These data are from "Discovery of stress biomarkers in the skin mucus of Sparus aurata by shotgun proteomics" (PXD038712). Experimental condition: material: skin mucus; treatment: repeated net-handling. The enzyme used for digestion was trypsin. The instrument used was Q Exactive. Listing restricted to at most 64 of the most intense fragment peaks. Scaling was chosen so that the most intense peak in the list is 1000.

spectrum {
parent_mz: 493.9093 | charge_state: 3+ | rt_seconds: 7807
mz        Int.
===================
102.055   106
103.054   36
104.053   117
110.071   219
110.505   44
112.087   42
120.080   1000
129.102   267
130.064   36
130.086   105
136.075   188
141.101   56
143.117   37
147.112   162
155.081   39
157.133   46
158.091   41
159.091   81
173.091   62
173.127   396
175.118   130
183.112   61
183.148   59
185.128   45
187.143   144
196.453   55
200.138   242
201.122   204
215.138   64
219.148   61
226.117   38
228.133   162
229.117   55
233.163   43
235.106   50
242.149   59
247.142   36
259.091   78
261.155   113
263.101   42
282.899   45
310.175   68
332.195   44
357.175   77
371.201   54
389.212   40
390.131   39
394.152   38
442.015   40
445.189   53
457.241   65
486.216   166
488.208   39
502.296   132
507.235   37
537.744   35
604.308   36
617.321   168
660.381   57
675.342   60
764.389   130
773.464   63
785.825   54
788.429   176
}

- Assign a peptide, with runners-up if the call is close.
    NIEEMVFDLQNK (confidence 0.99)

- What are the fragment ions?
  120.08 -> immonium F | 129.10 -> y1-H2O | 200.14 -> a2 | 617.32 -> y5 | 486.22 -> b4 | 228.13 -> b2 | 147.11 -> y1 | 502.30 -> y4 | 764.39 -> y6 | 104.05 -> immonium M | 261.16 -> y2 | 102.06 -> immonium E | 130.09 -> y1-NH3 | 357.18 -> b3 | 371.20 -> y3-H2O | 389.21 -> y3 | 390.13 -> int(EEM)

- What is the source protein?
  Envoplakin a (evpla, A0A671YGU6), residues 1319 to 1330.

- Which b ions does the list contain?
  b2, b3 and b4.

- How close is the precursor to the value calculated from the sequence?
  Error -1.0 ppm vs. calculated m/z 493.9098.

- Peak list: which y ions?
  y1, y2, y3, y4, y5 and y6.